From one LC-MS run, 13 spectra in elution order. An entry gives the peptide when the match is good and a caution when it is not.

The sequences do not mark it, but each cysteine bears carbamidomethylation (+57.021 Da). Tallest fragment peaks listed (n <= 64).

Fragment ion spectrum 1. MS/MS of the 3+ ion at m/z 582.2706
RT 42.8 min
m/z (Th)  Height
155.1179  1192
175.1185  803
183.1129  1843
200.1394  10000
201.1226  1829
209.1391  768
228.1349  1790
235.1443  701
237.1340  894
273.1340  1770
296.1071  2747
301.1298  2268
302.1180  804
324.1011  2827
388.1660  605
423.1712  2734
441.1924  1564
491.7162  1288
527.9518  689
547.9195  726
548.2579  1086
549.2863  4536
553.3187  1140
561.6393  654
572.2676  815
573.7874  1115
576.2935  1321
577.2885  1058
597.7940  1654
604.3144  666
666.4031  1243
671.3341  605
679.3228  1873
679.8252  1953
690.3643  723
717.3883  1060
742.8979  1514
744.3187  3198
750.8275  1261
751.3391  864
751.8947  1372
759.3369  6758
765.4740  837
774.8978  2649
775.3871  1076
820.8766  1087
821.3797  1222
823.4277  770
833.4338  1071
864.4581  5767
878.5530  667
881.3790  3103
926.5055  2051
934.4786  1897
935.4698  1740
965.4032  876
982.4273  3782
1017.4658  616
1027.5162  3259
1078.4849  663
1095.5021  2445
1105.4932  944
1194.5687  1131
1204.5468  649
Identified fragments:
mz,ion
572.27,y5
744.32,y7 +GD
881.38,y8 +H
441.19,y8(2+)
982.43,y9 +T
491.72,y9(2+)
1095.50,y10 +I
548.26,y10(2+)
1194.57,y11 +V
597.79,y11(2+)
679.32,y12(2+) +Y
759.34,y13(2+) +C
228.13,b2 +NI
388.17,b3 +C
965.40,y9-NH3
1078.48,y10-NH3
750.83,y13-NH3(2+)
200.14,a2
423.17,internal CYV
679.83,y12(2+)+i
First choice: NICYVITHGDAKD(-18.01)QE
Chance of being right: 55%
Lower-ranked matches: NICYVITHGDAKDQE(-18.01), probability 20%; NICYVITHGD(-18.01)AKDQE, probability 15%
Measured neutral mass: 1743.790 Da

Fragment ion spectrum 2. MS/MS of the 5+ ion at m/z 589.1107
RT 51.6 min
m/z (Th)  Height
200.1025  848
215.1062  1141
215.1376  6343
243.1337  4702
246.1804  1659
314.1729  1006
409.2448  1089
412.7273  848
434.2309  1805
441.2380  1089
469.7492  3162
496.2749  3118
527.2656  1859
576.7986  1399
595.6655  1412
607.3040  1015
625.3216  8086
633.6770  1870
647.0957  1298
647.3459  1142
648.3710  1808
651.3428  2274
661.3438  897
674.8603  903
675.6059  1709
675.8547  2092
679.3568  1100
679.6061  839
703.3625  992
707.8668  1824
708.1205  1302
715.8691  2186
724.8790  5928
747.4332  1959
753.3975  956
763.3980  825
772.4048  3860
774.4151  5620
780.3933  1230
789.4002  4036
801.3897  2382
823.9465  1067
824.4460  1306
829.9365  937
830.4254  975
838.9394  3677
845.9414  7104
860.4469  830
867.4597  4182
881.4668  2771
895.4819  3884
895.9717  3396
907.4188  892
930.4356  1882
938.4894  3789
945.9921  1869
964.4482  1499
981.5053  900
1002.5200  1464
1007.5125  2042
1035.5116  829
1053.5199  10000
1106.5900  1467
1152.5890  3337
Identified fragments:
mz,ion
246.18,y2 +VK
409.24,y3 +Y
496.27,y4 +S
625.32,y5 +E
867.46,y6 +K(+114.04)
434.23,y6(2+)
243.13,b2 +IE
314.17,b3 +A
715.87,b13(2+)
838.94,b15(2+) +VF
772.40,b20(3+)
607.30,y5-H2O
763.40,b7-H2O
829.94,b15-H2O(2+)
830.43,b15-NH3(2+)
215.14,a2
First choice: IEAQNKPFDAKTSVFVAEPK(+114.04)ESYVK isolated at M+2
Chance of being right: 90%
Lower-ranked matches: nothing close
Cleavages seen: 9 of 24; Measured neutral mass: 2940.517 Da (M+2 peak)

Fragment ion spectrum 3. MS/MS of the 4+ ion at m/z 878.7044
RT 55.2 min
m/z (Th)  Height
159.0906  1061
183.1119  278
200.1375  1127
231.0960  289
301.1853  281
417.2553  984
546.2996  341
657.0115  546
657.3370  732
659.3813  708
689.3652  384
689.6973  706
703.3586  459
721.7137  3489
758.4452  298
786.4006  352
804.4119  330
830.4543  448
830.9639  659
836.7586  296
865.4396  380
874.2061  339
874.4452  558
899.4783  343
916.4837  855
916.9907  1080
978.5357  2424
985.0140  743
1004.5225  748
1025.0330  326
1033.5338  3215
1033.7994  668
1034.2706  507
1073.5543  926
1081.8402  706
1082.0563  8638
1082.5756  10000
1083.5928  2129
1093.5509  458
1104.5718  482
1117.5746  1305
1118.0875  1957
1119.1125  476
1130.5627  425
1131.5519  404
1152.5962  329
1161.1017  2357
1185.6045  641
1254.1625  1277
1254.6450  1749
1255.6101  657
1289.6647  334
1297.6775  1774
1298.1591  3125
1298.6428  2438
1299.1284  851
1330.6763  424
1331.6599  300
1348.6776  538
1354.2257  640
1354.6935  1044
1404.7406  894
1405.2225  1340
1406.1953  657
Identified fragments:
mz,ion
417.26,y2 +K(+114.04)R
546.30,y3 +E
659.38,y4 +L
758.45,y5 +V
978.54,y7 +GY
1093.55,y8 +D
830.45,y13(2+)
916.48,y15(2+) +GD
985.01,y16(2+) +H
657.01,y16(3+)
1033.53,y17(2+) +P
689.37,y17(3+)
1082.06,y18(2+) +P
721.71,y18(3+)
1117.57,y19(2+) +A
1161.10,y20(2+) +S
1254.16,y21(2+) +W
1297.68,y22(2+) +S
865.44,y22(3+)
1354.23,y23(2+) +L
1404.74,y24(2+) +T
1104.57,y29(3+)
200.14,b2 +AK
301.19,b3 +T
703.36,b7
804.41,b8 +T
1004.52,b10 +LS
1348.68,b13 +WSA
1289.66,y10-H2O
1025.03,y17-NH3(2+)
1073.55,y18-NH3(2+)
1152.60,y20-NH3(2+)
183.11,b2-NH3
786.40,b8-H2O
899.48,b9-H2O
1330.68,b13-H2O
1331.66,b13-NH3
874.21,precursor-NH3(4+)
231.10,internal TE
159.09,Imm-W
689.70,y17(3+)+i
916.99,y15(2+)+i
First choice: AKTESSVTLSWSAPPHGDRPVTIDGYVLEK(+114.04)R isolated at M+1
Chance of being right: 99%
Lower-ranked matches: nothing close
Cleavages seen: 19 of 30; Measured neutral mass: 3510.788 Da (M+1 peak)

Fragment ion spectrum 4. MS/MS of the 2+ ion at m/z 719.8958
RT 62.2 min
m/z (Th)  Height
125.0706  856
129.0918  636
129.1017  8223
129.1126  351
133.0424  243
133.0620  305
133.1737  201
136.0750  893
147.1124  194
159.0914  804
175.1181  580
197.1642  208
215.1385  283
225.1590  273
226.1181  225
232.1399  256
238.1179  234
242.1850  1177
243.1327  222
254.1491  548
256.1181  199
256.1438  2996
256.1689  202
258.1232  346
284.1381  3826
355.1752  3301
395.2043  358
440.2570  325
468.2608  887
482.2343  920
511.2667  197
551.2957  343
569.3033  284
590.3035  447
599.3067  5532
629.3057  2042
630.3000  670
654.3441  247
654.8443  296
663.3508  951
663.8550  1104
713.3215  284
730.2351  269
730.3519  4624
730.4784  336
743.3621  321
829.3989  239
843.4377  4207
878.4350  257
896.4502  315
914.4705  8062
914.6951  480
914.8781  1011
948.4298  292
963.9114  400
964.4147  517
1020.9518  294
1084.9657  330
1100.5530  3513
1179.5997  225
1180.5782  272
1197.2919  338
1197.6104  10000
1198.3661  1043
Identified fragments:
mz,ion
175.12,y1 +R
232.14,y2 +G
395.20,y3 +Y
482.23,y4 +S
629.31,y5 +F
730.35,y6 +T
843.44,y7 +L
914.47,y8 +A
1100.55,y9 +W
1197.61,y10 +P
599.31,y10(2+)
663.35,y11(2+) +K
242.19,b2 +LK
713.32,y6-NH3
896.45,y8-H2O
1179.60,y10-H2O
1180.58,y10-NH3
590.30,y10-H2O(2+)
654.34,y11-H2O(2+)
654.84,y11-NH3(2+)
225.16,b2-NH3
215.14,internal LT
256.14,internal PW-CO
258.12,internal WA
284.14,internal PW
355.18,internal PWA
468.26,internal PWAL
129.11,Imm-R
136.08,Imm-Y
159.09,Imm-W
663.86,y11(2+)+i
First choice: LKPWALTFSYGR
Chance of being right: 99%
Lower-ranked matches: nothing close
Mass error: +0.1 ppm; Cleavages seen: 11 of 11; Measured neutral mass: 1437.777 Da; Peptide ends: one end was not made by the enzyme

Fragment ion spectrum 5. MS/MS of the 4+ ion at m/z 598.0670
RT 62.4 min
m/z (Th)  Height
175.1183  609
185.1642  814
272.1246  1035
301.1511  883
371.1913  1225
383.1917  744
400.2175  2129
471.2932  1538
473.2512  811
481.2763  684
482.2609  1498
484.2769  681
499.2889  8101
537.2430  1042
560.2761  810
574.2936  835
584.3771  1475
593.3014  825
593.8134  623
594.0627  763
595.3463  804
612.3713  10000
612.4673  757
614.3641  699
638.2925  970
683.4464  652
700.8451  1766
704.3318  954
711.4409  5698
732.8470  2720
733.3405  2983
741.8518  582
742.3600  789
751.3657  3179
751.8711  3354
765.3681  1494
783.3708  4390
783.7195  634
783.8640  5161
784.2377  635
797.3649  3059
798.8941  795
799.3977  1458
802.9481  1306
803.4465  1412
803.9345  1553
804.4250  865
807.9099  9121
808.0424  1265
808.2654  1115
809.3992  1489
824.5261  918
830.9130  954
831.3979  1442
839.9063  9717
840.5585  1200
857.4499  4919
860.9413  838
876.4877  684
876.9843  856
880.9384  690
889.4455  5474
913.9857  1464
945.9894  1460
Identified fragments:
mz,ion
175.12,y1 +R
537.24,y4 +NTM(+15.99)
638.29,y5 +T
704.33,y12(2+)
732.85,y13(2+) +G
783.37,y14(2+) +T
839.91,y15(2+) +L
560.28,y15(3+)
889.45,y16(2+) +V
593.30,y16(3+)
945.99,y17(2+) +I
301.15,b3 +KGD
400.22,b4 +V
499.29,b5 +V
612.37,b6 +I
711.44,b7 +V
824.53,b8 +L
802.95,b16(2+)
876.49,b17(2+) +F
574.29,y5-CH4SO
700.85,y13-CH4SO(2+)
751.37,y14-CH4SO(2+)
807.91,y15-CH4SO(2+)
830.91,y15-H2O(2+)
831.40,y15-NH3(2+)
857.45,y16-CH4SO(2+)
880.94,y16-NH3(2+)
913.99,y17-CH4SO(2+)
383.19,b4-NH3
481.28,b5-H2O
482.26,b5-NH3
595.35,b6-NH3
471.29,a5
584.38,a6
683.45,a7
593.81,precursor-NH3(4+)
272.12,internal GDV
371.19,internal GDVV
594.06,precursor-NH3(4+)+i
751.87,y14-CH4SO(2+)+i
803.45,b16(2+)+i
876.98,b17(2+)+i
First choice: KGDVVIVLTGWRPGS(-18.01)GFTNTM(+15.99)R
Chance of being right: 65%
Lower-ranked matches: KGDVVIVLT(-18.01)GWRPGSGFTNTM(+15.99)R, probability 15%
Measured neutral mass: 2388.239 Da

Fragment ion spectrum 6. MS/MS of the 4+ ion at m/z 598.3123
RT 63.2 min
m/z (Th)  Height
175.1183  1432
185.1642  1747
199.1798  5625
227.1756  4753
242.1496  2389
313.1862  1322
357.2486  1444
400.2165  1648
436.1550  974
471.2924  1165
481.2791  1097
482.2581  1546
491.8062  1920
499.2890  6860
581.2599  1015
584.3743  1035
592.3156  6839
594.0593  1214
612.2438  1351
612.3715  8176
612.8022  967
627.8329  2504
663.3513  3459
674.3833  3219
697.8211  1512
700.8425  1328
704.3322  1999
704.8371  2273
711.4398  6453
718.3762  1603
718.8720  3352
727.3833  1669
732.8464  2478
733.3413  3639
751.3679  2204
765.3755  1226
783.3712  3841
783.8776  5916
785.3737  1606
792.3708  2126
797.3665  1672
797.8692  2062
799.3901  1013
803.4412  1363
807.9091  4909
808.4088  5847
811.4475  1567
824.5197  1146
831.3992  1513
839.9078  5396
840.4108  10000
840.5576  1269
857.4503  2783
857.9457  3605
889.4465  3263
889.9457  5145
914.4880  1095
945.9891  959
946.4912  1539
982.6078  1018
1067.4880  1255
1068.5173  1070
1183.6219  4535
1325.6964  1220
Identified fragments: no ion series assigned
First choice: unassigned
Measured neutral mass: 2389.220 Da

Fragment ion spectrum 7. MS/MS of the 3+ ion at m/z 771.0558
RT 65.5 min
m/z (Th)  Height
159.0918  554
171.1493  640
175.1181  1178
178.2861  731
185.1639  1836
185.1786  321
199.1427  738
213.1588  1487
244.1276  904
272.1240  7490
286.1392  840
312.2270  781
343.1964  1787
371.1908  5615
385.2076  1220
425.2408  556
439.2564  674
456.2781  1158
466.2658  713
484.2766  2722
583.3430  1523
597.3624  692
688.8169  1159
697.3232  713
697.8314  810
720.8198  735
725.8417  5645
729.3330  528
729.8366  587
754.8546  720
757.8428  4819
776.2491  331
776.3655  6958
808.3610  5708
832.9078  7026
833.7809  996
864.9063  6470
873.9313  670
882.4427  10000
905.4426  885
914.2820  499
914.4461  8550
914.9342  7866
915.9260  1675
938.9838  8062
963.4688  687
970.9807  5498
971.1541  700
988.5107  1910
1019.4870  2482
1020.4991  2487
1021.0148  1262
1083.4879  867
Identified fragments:
mz,ion
175.12,y1 +R
1083.49,y10
729.33,y12(2+) +W(+31.99)R
757.84,y13(2+) +G
808.36,y14(2+) +T
864.91,y15(2+) +L
914.45,y16(2+) +V
970.98,y17(2+) +I
272.12,b3 +GDV
371.19,b4 +V
484.28,b5 +I
583.34,b6 +V
720.82,y12-NH3(2+)
905.44,y16-H2O(2+)
466.27,b5-H2O
244.13,a3
343.20,a4
456.28,a5
171.15,internal VV-CO
185.16,internal VI-CO
199.14,internal VV
213.16,internal VI
312.23,internal VVI
159.09,Imm-W
729.84,y12(2+)+i
First choice: GDVVIVLTGW(+31.99)RP(+15.99)GSGFTNTMR
Chance of being right: 30%
Lower-ranked matches: GDVVIVLTGW(+31.99)RPGSGFTNTM(+15.99)R, probability 10%
Measured neutral mass: 2310.146 Da

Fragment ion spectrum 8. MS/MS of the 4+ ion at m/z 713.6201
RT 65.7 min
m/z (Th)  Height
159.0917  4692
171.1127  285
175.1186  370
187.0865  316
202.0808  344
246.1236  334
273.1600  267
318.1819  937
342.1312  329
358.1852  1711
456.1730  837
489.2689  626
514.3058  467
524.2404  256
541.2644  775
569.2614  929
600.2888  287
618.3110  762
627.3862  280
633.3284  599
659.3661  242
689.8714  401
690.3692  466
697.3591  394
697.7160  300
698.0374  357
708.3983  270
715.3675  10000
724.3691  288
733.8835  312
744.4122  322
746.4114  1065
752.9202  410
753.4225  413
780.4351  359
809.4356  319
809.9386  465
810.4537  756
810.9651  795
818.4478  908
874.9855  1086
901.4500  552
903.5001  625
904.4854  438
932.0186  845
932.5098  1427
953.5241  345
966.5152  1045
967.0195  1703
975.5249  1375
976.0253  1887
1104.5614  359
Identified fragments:
mz,ion
489.27,y4
618.31,y5 +E
715.37,y6 +P
358.19,y6(2+)
901.45,y7 +W
171.11,b2 +GL
318.18,b3 +F
752.92,b14(2+)
818.45,b15(2+) +M
874.99,b16(2+) +L
932.02,b17(2+) +N
975.52,b18(2+) +S
697.36,y6-H2O
514.31,b5-H2O
627.39,b6-H2O
744.41,b14-NH3(2+)
809.44,b15-H2O(2+)
809.94,b15-NH3(2+)
966.52,b18-H2O(2+)
967.02,b18-NH3(2+)
342.13,internal PED
456.17,internal PEDN
569.26,internal PEDNI
159.09,Imm-W
753.42,b14(2+)+i
976.03,b18(2+)+i
First choice: GLFITIHDKGHIATMLNSWPEDNIK isolated at M+1
Chance of being right: 90%
Lower-ranked matches: nothing close
Cleavages seen: 10 of 24; Measured neutral mass: 2850.451 Da (M+1 peak)

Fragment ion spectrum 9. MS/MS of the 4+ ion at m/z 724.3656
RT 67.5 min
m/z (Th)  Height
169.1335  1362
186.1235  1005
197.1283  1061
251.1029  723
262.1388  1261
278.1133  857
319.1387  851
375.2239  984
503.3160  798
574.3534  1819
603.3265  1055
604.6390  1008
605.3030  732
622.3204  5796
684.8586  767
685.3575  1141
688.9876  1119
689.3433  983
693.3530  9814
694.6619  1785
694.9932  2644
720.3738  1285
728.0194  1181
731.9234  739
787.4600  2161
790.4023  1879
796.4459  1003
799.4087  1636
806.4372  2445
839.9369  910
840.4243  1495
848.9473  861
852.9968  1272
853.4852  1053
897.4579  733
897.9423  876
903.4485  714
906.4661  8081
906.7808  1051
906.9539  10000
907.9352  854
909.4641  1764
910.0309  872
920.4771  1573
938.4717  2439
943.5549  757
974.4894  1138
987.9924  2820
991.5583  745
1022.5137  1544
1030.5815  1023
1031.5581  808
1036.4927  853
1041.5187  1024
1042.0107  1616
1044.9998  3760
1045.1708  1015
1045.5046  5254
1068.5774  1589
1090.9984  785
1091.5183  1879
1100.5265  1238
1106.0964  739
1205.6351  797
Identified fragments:
mz,ion
262.14,y2 +DK
375.22,y3 +L
693.35,y6 +AGW(+3.99)
806.44,y7 +I
920.48,y8 +N
186.12,b2 +GK
622.32,b6
1068.58,b10
1205.64,b11 +H
603.33,b11(2+)
684.86,b12(2+) +Y
720.37,b13(2+) +A
799.41,b15(2+) +GT
848.95,b16(2+) +V
906.47,b17(2+) +D
604.64,b17(3+)
987.99,b18(2+) +Y
1045.00,b19(2+) +N
903.45,y8-NH3
605.30,b6-NH3
790.40,b15-H2O(2+)
839.94,b16-H2O(2+)
840.42,b16-NH3(2+)
897.46,b17-H2O(2+)
897.94,b17-NH3(2+)
1036.49,b19-NH3(2+)
278.11,internal YN
319.14,internal AGW(+3.99)
685.36,b12(2+)+i
1045.50,b19(2+)+i
First choice: GKVEAHFSLVHYAGTVDYNIAGW(+3.99)LDK
Chance of being right: 85%
Lower-ranked matches: nothing close
Mass error: -2.3 ppm; Cleavages seen: 14 of 25; Measured neutral mass: 2893.433 Da

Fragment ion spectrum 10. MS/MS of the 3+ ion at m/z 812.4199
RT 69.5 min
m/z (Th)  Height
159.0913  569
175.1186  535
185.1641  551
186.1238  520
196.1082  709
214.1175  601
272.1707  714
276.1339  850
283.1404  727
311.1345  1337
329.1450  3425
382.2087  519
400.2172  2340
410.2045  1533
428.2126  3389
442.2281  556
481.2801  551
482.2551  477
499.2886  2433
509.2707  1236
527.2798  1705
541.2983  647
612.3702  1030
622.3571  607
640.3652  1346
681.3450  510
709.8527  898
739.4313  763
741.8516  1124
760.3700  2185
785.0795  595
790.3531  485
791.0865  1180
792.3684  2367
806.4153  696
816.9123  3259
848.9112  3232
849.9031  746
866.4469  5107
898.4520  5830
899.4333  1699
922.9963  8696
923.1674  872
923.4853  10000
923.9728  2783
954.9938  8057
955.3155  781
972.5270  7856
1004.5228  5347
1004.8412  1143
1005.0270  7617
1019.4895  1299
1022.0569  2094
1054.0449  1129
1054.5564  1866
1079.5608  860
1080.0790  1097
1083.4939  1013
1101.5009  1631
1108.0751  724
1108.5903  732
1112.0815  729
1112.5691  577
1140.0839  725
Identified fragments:
mz,ion
175.12,y1 +R
1083.49,y10
741.85,y13(2+) +GWR
792.37,y14(2+) +T
848.91,y15(2+) +L
898.45,y16(2+) +V
954.99,y17(2+) +I
1004.52,y18(2+) +V
1054.04,y19(2+) +V
1140.08,y21(2+) +GD
214.12,b2 +(+27.99)-KG
329.15,b3 +D
428.21,b4 +V
527.28,b5 +V
640.37,b6 +I
739.43,b7 +V
196.11,b2-H2O
311.13,b3-H2O
410.20,b4-H2O
509.27,b5-H2O
622.36,b6-H2O
186.12,a2
400.22,a4
499.29,a5
612.37,a6
806.42,precursor-H2O(3+)
159.09,Imm-W
1005.03,y18(2+)+i
First choice: (+27.99)-KGDVVIVLTGWRP(+15.99)GSGFTNTMR
Chance of being right: 40%
Lower-ranked matches: K(+27.99)GDVVIVLTGWRPGSGFTNTM(+15.99)R, probability 35%; (+27.99)-KGDVVIVLTGWRPGSGFTNTM(+15.99)R, probability 15%
Measured neutral mass: 2434.238 Da

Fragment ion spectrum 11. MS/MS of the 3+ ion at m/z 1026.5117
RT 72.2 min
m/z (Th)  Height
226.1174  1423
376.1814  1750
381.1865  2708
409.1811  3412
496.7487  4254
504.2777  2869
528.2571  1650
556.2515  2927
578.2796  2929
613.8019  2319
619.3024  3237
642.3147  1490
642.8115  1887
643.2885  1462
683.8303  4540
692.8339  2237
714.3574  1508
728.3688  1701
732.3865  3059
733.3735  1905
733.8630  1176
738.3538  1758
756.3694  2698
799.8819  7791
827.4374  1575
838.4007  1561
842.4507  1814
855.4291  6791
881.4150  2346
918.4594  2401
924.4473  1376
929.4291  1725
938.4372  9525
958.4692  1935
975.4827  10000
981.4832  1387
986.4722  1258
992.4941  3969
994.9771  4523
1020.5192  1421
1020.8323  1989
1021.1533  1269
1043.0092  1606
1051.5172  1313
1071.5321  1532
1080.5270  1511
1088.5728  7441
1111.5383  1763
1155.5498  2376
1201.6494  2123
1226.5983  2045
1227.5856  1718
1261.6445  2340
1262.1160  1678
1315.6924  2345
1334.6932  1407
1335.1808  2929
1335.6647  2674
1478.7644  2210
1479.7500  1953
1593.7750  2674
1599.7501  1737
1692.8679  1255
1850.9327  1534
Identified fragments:
mz,ion
504.28,y3 +K(+114.04)N(+0.98)K
619.30,y4 +D
732.39,y5 +L
918.46,y6 +W
975.48,y7 +G
1088.57,y8 +I
1201.65,y9 +I
1315.69,y10 +N
1478.76,y11 +Y
1593.78,y12 +D
1692.87,y13 +V
1850.93,y15 +GT
1043.01,y17(2+) +YA
1111.54,y18(2+) +H
1334.69,y22(2+)
409.18,b4
556.25,b5 +F
643.29,b6 +S
756.37,b7 +L
855.43,b8 +V
992.49,b9 +H
496.75,b9(2+)
1155.55,b10 +Y
578.28,b10(2+)
1226.60,b11 +A
613.80,b11(2+)
642.31,b12(2+) +G
692.83,b13(2+) +T
799.88,b15(2+) +VD
881.42,b16(2+) +Y
938.44,b17(2+) +N
994.98,b18(2+) +I
1051.52,b19(2+) +I
958.47,y7-NH3
1071.53,y8-NH3
738.35,b7-H2O
683.83,b13-H2O(2+)
733.37,b14-H2O(2+)
929.43,b17-H2O(2+)
986.47,b18-NH3(2+)
381.19,a4
528.26,a5
728.37,a7
827.44,a8
1020.52,precursor-NH3(3+)
642.81,b12(2+)+i
First choice: AEAHFSLVHYAGTVDYNIIGWLDK(+114.04)N(+0.98)K isolated at M+1
Chance of being right: 90%
Lower-ranked matches: nothing close
Cleavages seen: 20 of 25; Measured neutral mass: 3076.513 Da (M+1 peak)

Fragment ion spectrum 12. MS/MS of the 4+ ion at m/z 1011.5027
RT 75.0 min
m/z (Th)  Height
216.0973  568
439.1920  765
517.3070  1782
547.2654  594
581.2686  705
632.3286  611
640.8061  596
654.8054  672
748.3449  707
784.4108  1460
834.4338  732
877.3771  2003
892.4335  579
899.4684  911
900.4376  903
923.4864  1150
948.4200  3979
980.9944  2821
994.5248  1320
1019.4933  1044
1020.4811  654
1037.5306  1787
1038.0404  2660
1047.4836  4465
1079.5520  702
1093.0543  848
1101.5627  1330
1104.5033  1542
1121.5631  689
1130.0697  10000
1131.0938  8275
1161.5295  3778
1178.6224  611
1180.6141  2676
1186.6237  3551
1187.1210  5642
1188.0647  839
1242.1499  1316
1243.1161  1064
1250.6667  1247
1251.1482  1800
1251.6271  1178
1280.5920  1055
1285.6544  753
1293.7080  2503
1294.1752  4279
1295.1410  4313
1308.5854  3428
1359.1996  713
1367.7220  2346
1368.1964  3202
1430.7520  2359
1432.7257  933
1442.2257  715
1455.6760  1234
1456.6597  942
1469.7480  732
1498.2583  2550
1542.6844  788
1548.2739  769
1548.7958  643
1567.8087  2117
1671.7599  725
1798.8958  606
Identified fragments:
mz,ion
517.31,y4
632.33,y5 +D
923.49,y7 +YK
994.52,y8 +A
1180.61,y9 +W
1293.71,y10 +L
1430.75,y11 +H
1567.81,y12 +H
784.41,y12(2+)
899.47,y14(2+) +MV
980.99,y15(2+) +Y
1037.53,y16(2+) +L
1101.56,y17(2+) +Q
1130.07,y18(2+) +G
1186.62,y19(2+) +I
1250.67,y20(2+) +Q
1294.18,y21(2+) +S
1367.72,y22(2+) +F
1469.75,y24(2+) +GF
1498.26,y25(2+) +G
547.27,b4
748.34,b6 +SN
877.38,b7 +E
439.19,b7(2+)
948.42,b8 +A
1047.48,b9 +V
1104.50,b10 +G
1161.53,b11 +G
581.27,b11(2+)
1308.59,b12 +F
654.81,b12(2+)
1455.68,b13 +F
1542.68,b14 +S
892.43,b16(2+) +QI
1093.05,y17-NH3(2+)
1121.56,y18-NH3(2+)
1242.15,y20-NH3(2+)
1285.65,y21-NH3(2+)
1359.20,y22-NH3(2+)
1432.73,y23-NH3(2+)
1019.49,a9
216.10,internal SQ
1038.04,y16(2+)+i
1187.12,y19(2+)+i
First choice: FRQDSNEAVGGFFSQIGQLYMVHHLWAYKDLQTR isolated at M+1
Chance of being right: 99%
Lower-ranked matches: nothing close
Cleavages seen: 24 of 33; Measured neutral mass: 4041.982 Da (M+1 peak)

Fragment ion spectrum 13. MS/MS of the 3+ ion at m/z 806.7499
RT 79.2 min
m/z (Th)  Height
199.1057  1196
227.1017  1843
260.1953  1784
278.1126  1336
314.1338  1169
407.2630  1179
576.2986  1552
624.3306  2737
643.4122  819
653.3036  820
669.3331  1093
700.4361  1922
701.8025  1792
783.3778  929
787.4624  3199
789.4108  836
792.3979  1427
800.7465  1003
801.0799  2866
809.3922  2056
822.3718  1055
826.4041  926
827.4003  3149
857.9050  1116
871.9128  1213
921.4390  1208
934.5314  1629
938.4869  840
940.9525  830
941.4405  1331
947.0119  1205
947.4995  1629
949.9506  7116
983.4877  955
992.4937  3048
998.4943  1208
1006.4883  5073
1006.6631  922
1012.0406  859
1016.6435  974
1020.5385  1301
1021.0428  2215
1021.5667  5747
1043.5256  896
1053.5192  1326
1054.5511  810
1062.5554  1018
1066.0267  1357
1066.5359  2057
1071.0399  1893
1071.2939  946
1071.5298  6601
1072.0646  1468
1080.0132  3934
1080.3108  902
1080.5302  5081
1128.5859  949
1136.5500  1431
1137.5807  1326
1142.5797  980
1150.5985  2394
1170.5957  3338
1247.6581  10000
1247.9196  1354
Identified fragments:
mz,ion
643.41,y5
700.44,y6 +G
787.46,y7 +S
934.53,y8 +F
1021.57,y9 +S
1150.60,y10 +E
1247.66,y11 +P
624.33,y11(2+)
669.33,b6
827.40,b8 +GT
1071.53,b10 +PF
1170.60,b11 +V
1043.53,y19-H2O(2+)
809.39,b8-H2O
1053.52,b10-H2O
800.75,precursor-NH3(3+)
314.13,internal PES
801.08,precursor-NH3(3+)+i
First choice: EAIFHAGTPFVPESFSGLELLR isolated at M+1
Chance of being right: 90%
Lower-ranked matches: nothing close
Cleavages seen: 10 of 21; Measured neutral mass: 2417.228 Da (M+1 peak)

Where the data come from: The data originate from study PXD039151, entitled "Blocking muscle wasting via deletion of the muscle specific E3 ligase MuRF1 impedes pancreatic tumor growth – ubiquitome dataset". Sample organism: Mus musculus. Tibialis anterior muscles pooled per group (3-6 mice), proteins extracted and trypsin digested, diGly (K-ε-GG) peptides enriched with the PTMScan Ubiquitin Remnant Motif kit, LC-MS/MS on Orbitrap Fusion Lumos. Conditions of this sample: material: tibialis anterior muscle (pooled); extract: diGly (K-ε-GG) ubiquitin remnant peptide enrichment. The enzyme used for digestion was trypsin. Fragmentation was carried out by HCD, with Orbitrap Fusion Lumos as the instrument.